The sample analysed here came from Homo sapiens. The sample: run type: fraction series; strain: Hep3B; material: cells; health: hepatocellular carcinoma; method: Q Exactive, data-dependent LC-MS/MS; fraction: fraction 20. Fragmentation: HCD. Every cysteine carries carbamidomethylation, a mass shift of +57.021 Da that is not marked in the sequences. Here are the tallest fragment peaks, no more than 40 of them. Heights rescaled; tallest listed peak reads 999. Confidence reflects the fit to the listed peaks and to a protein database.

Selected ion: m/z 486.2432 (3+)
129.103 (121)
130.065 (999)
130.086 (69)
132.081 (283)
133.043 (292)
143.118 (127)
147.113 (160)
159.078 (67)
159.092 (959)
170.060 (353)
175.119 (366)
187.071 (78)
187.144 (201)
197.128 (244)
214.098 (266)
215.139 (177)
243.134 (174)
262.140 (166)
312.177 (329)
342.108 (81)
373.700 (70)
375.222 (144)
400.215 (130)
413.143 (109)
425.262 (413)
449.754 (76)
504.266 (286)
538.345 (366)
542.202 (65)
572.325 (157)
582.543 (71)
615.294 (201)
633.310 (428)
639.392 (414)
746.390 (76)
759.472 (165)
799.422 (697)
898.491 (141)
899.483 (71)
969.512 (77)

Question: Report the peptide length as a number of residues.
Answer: 11 residues long.

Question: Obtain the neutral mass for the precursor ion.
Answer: M = (m/z − 1.00728) × 3 = 1455.708 Da.

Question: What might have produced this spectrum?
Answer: WWDAVCTLIHR [0.99]

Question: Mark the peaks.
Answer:
133.043: imm. C(cam)
159.092: imm. W
175.119: y1
187.071: int DA
187.144: int TL-CO
197.128: int TL-H2O
215.139: int TL
312.177: y2
400.215: y6++
425.262: y3
449.754: y7++
538.345: y4
639.392: y5
799.422: y6
898.491: y7

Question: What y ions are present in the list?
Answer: y1, y2, y3, y4, y5, y6 and y7.

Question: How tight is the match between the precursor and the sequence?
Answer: m/z calculated: 486.2433. Resulting error: -0.3 ppm.

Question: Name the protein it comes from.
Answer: RANBP2-like and GRIP domain-containing protein 1 (RGPD1, P0DJD0), residues 523 to 533; number of other genes with the same peptide: 6.